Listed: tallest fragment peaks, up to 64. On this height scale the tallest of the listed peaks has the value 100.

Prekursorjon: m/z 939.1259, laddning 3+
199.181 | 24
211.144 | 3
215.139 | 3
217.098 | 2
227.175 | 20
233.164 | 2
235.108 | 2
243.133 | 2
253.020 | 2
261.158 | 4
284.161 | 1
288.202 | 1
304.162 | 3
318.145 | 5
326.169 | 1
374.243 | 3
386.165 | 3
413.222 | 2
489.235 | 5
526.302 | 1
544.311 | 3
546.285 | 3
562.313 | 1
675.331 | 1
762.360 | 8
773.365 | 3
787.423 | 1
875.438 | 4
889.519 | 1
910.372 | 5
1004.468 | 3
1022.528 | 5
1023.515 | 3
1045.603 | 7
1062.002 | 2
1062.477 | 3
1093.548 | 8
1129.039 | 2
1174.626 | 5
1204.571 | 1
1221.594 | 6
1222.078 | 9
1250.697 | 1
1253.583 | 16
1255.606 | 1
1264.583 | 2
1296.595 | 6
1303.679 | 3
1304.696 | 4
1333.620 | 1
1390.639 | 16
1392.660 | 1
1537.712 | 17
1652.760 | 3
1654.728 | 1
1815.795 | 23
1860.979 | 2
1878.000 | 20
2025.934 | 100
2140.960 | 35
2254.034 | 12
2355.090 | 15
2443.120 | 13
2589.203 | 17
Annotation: a2 (199.181) | int. PI (211.144) | int. TI (215.139) | int. FS-H2O (217.098) | b2 (227.175) | int. LF-CO (233.164) | int. FS (235.108) | int. EL (243.133) | int. LF (261.158) | y2 (304.162) | int. IDP (326.169) | b3 (374.243) | int. DPIY (489.235) | b5-H2O (544.311) | y4 (546.285) | b5 (562.313) | y5 (675.331) | y6 (762.360) | int. PIYDFH (773.365) | y7 (875.438) | y16-H2O++ (1004.468) | y8 (1022.528) | b18-H2O++ (1062.002) | y17-NH3++ (1062.477) | y9 (1093.548) | y10 (1253.583) | y11 (1390.639) | y12 (1537.712) | y13 (1652.760) | y14 (1815.795) | y16 (2025.934) | y17 (2140.960) | y18 (2254.034) | y19 (2355.090) | y21 (2589.203)
Candidate: LLFSTIDPIYDFHC(+57.02)AFLSELEER (prob. 0.99)
Modifications: carbamidomethylation on C14
Monoisotopic mass: 2814.3575 Da
Precursor error: -0.6 ppm
Intensity explained: 77%
Bonds covered: 18 of 22
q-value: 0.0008
Protein: FERM, RhoGEF and pleckstrin domain-containing protein 2 (NEMVEDRAFT_v1g216385, A7SRN5)
Protein's organism: Nematostella vectensis
Precursor neutral mass: 2814.356 Da

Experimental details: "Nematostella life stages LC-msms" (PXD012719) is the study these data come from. Sample organism: Nematostella vectensis. The peptides result from digestion with trypsin. The instrument in this experiment was Q Exactive. Note that fragments of known charge are reported as if singly charged.